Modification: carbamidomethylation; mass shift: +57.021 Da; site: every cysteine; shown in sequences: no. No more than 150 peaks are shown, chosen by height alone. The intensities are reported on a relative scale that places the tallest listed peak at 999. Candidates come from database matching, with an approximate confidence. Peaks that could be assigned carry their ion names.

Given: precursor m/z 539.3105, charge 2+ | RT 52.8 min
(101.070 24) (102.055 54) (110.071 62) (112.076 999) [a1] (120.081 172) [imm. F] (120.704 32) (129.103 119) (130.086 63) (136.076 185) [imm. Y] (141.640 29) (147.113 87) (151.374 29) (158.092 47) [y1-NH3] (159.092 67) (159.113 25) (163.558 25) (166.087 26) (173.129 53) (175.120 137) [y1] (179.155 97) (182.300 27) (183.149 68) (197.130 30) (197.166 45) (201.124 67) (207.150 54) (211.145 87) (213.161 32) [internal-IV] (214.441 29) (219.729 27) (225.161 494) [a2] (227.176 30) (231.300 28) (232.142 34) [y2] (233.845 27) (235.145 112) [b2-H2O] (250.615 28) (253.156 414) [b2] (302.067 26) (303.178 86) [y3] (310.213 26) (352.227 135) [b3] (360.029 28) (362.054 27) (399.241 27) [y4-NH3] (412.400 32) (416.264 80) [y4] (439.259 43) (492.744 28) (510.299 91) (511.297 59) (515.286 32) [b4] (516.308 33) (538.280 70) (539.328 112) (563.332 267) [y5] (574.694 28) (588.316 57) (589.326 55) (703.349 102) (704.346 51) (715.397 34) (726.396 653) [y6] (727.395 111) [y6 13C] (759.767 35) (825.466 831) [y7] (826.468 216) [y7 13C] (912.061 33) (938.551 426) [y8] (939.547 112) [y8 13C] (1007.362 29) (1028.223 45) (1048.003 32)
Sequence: [+42.0106]-PIVYFLAGR (prob. 0.99)
Modified residues: acetylation on the N-terminus
Elemental formula: C53H80N12O12
Calculated monoisotopic mass: 1076.6019 Da
Share of listed intensity explained: 70%
Bond coverage: 8 of 8
Protein: Mas-related G-protein coupled receptor member F (MRGPRF, Q96AM1)
Location: 288-296
Neutral mass: 1076.606 Da

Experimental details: Taxon: Homo sapiens. The proteins had been digested by trypsin. How were the ions fragmented? By HCD.